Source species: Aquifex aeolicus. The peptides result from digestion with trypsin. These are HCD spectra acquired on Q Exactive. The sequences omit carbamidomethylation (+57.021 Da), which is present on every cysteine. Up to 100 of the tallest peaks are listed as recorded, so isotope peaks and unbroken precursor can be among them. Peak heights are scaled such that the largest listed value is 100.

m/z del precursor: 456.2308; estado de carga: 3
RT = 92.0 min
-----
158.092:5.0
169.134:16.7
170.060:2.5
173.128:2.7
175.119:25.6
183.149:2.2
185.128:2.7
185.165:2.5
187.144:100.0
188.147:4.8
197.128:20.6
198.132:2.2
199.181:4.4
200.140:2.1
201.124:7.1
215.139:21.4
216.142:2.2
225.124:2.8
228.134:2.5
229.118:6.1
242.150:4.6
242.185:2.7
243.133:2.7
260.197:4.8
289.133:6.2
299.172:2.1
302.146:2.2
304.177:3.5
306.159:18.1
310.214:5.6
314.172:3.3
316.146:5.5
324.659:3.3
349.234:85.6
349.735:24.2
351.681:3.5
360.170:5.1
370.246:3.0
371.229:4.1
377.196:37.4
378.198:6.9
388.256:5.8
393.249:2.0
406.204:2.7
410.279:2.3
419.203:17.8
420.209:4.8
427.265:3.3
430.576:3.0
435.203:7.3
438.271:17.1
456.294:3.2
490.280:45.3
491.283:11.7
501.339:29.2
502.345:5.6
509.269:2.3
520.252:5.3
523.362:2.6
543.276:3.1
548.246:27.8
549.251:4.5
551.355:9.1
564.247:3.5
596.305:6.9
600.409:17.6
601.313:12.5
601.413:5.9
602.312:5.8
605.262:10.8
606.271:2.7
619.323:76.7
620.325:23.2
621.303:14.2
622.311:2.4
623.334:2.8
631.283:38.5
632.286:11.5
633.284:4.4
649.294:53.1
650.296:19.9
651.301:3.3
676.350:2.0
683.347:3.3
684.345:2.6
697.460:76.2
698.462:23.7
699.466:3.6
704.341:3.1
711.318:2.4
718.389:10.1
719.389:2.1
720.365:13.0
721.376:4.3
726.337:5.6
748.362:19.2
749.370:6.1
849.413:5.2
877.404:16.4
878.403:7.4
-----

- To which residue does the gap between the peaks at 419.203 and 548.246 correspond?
  Here the gap is 129.043, a match for glutamate (E) with its residue mass of 129.043.

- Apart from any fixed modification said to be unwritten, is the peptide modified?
  No, nothing to report.

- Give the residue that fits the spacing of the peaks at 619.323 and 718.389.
  The residue matching the gap of 99.066 is valine (V), residue mass 99.068.

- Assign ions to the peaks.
  158.09 y1-NH3, 173.13 internal TV-CO, 175.12 y1, 185.13 internal LA, 201.12 internal TV, 215.14 internal EL-CO, 216.14 internal EL-CO isotope, 225.12 internal EL-H2O, 229.12 internal VE, 243.13 internal EL, 289.13 y2-NH3, 304.18 b2, 306.16 y2, 314.17 internal ELA, 316.15 b5-H2O++, 360.17 y3-NH3, 377.20 y3, 378.20 y3 isotope, 419.20 b3, 420.21 b3 isotope, 490.28 y4, 491.28 y4 isotope, 520.25 a4, 548.25 b4, 549.25 b4 isotope, 601.31 y5-H2O, 602.31 y5-H2O isotope, 619.32 y5, 620.33 y5 isotope, 631.28 b5-H2O, 632.29 b5-H2O isotope, 649.29 b5, 650.30 b5 isotope, 651.30 b5 2nd isotope, 718.39 y6, 719.39 y6 isotope, 720.37 a6, 748.36 b6, 749.37 b6 isotope, 849.41 a7, 877.40 b7, 878.40 b7 isotope

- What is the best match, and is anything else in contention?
  1) RFDETVELAMR (confident)

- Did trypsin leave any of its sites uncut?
  1 altogether: after R1.